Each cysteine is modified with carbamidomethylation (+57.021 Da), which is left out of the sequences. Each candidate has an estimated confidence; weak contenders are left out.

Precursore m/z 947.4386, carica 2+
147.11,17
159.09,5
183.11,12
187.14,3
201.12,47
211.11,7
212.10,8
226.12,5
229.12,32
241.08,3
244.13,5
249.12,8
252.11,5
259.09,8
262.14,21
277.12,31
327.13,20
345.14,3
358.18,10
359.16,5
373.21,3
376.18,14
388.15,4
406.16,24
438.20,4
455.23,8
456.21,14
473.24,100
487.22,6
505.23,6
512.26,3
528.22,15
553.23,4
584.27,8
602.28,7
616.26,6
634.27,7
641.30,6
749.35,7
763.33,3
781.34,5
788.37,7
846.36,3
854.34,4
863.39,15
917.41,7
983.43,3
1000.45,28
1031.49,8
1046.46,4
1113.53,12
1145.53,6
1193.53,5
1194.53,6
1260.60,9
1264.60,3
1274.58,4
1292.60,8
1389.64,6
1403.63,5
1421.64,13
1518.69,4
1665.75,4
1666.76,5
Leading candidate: unidentified
Measured neutral mass: 1892.863 Da

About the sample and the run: The digesting enzyme was trypsin. The instrument in this experiment was Q Exactive.